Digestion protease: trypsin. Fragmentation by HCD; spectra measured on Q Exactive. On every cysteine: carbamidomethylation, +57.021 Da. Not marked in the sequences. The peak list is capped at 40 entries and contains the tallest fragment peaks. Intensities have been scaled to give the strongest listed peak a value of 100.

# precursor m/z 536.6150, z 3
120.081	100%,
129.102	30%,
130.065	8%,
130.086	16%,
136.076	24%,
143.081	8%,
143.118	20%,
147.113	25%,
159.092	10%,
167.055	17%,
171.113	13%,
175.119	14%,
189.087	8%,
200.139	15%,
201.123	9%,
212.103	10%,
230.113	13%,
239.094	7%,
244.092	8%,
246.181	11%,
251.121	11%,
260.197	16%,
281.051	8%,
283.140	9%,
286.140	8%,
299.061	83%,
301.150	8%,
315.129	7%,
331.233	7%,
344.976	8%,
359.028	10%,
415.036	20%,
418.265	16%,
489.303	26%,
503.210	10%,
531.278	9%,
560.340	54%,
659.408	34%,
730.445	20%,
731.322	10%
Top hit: STQDAVEFAVAASALK - confident
Elemental formula: C70H114N18O25; Precursor mass error: +1.8 ppm; Matched intensity: 64%; Observed mass: 1606.823 Da; Order not shown by the fragments: S1-T2, Q3-A5, V6-E7
Interpreted peaks:
- 120.081: imm F
- 129.102: y1-H2O
- 130.086: y1-NH3
- 143.081: AA internal
- 143.118: AV-CO internal
- 147.113: y1
- 171.113: AV internal
- 189.087: b2
- 201.123: y4-NH3++
- 212.103: TQ-H2O internal
- 230.113: TQ internal
- 244.092: QD internal
- 260.197: y2
- 286.140: DAV internal
- 301.150: AASA internal
- 315.129: QDA internal
- 331.233: y3
- 418.265: y4
- 489.303: y5
- 503.210: b5
- 560.340: y6
- 659.408: y7
- 730.445: y8
- 731.322: b7